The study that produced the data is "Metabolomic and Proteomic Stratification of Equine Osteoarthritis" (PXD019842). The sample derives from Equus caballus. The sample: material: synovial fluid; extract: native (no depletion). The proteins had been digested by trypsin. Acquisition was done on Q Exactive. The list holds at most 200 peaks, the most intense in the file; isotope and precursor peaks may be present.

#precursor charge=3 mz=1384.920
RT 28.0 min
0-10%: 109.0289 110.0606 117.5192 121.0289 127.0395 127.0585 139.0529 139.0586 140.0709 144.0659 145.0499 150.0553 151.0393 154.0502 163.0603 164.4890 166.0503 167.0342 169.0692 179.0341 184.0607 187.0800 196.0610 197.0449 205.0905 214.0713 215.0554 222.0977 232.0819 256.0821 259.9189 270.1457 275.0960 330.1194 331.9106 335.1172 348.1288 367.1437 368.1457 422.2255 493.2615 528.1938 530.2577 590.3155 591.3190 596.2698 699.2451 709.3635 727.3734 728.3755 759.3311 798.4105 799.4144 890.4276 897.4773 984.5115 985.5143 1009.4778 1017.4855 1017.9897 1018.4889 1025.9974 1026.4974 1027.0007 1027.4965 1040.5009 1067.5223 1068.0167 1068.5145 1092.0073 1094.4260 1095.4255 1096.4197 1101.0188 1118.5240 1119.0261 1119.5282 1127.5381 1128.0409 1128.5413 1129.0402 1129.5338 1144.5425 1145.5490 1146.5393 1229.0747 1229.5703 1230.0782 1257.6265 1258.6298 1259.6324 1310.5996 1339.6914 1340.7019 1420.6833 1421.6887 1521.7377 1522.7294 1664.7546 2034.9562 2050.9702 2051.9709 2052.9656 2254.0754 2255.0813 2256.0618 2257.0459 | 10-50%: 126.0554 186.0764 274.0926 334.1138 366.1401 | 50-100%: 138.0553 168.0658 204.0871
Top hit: SSLNQTYIC[Carbamidomethyl]SVAHPASSTK plus an N-glycan near 2102 Da; its composition is open
Confidence: fairly confident
Alternative assignments: -
Matched peaks: 590.3155 y6 | 727.3734 y7 | 798.4105 y8 | 1144.5425 y11 | 1257.6265 y12 | 1420.6833 y13 | 138.0553 oxonium HexNAc fragment | 144.0659 oxonium HexNAc fragment | 168.0658 oxonium HexNAc-2H2O | 186.0764 oxonium HexNAc-H2O | 204.0871 oxonium HexNAc | 366.1401 oxonium HexHexNAc | 528.1938 oxonium Hex2HexNAc | 1025.9974 Y0^2 | 1127.5381 Y1^2 | 2254.0754 Y1 | 139.0586 oxonium HexNAc fragment+i | 169.0692 oxonium HexNAc-2H2O+i | 187.0800 oxonium HexNAc-H2O+i | 205.0905 oxonium HexNAc+i | 367.1437 oxonium HexHexNAc+i | 368.1457 oxonium HexHexNAc+2i | 591.3190 y6+i | 728.3755 y7+i | 799.4144 y8+i | 1026.4974 Y0^2+i | 1027.0007 Y0^2+2i | 1027.4965 Y0^2+3i | 1128.0409 Y1^2+i | 1128.5413 Y1^2+2i | 1129.0402 Y1^2+3i | 1145.5490 y11+i | 1258.6298 y12+i | 1259.6324 y12+2i | 1421.6887 y13+i | 2255.0813 Y1+i